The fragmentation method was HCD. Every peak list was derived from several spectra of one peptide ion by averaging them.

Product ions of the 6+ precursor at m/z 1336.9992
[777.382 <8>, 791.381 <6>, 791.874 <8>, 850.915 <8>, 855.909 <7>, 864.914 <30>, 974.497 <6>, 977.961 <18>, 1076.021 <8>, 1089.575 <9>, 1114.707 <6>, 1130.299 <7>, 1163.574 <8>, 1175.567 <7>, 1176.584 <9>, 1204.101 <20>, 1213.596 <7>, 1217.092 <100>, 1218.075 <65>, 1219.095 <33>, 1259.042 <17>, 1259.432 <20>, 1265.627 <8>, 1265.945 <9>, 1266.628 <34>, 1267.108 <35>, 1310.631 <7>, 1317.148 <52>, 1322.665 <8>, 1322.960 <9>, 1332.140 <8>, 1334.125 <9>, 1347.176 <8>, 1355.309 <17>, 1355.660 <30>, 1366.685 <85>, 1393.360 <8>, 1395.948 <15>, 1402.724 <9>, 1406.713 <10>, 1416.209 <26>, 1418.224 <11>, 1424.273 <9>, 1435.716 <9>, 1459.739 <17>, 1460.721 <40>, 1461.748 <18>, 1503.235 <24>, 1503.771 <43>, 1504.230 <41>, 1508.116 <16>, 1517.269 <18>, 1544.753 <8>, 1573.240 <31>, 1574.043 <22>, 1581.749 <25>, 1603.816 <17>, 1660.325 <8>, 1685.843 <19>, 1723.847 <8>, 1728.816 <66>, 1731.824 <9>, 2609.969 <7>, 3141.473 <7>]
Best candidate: STSGGTAALGC[Carbamidomethyl]LVKDYFPEPVTVSWNSGALTSGVHTFPAVLQ[Deamidated]SSGLYSLSSVVTVPSSSLGTQTYIC[Carbamidomethyl]NVNHKPSNTK 35% / STSGGTAALGC[Carbamidomethyl]LVKDYFPEPVTVSWN[Deamidated]SGALTSGVHTFPAVLQSSGLYSLSSVVTVPSSSLGTQTYIC[Carbamidomethyl]NVNHKPSNTK 25%
Annotation under the best match:
mz,ion
1217.092,y22++
1266.628,y23++
1317.148,y24++
1366.685,y25++
1416.209,y26++
1459.739,y27++
1503.235,y28++
1175.567,b13
1581.749,b16
791.381,b16++
1728.816,b17
864.914,b17++
977.961,b19++
1076.021,b21++
1265.945,b37+++
1435.716,b42+++
855.909,b17-H2O++
791.874,b16++ M+1
1176.584,b13 M+1